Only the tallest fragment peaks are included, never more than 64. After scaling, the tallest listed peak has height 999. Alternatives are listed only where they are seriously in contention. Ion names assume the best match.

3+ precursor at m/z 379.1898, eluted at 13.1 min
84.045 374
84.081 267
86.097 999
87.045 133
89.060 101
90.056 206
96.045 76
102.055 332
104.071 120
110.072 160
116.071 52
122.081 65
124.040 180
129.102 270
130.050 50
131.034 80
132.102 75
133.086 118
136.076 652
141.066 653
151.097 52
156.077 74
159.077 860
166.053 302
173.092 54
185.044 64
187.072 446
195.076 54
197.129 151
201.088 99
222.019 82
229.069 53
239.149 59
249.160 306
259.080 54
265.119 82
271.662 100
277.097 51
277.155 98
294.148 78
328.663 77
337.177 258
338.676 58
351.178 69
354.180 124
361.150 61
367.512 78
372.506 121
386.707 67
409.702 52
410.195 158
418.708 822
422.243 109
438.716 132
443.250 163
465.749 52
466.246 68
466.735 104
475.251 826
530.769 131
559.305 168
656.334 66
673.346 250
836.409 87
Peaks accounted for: 84.045 imm E-H2O, 84.081 imm K-NH3, 86.097 imm L/I, 102.055 imm E, 110.072 imm H, 136.076 imm Y, 159.077 a_2, 166.053 y_1, 187.072 b_2, 249.160 internal-IY-CO, 277.155 internal-IY, 294.148 y_2, 328.663 y_5-NH3^2, 337.177 y_5^2, 386.707 y_6-CH4SO^2, 410.195 y_6-NH3^2, 418.708 y_6^2, 422.243 y_3, 443.250 y_7-CH4SO^2, 466.735 y_7-NH3^2, 475.251 y_7^2, 530.769 y_8-H2O^2, 559.305 y_4, 673.346 y_5, 836.409 y_6
Shortlist:
* GEIYNHKKM[+15.9949] [99%]
Mods: oxidation on M9 | Precursor error: -1.4 ppm | Intensity explained: 66% | Order not shown by the fragments: G1-E2

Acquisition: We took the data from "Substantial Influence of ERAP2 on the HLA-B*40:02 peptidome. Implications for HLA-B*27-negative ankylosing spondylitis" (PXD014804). The sample derives from Homo sapiens. Digestion protocol: none (no protease). Which instrument and fragmentation? Q Exactive and HCD.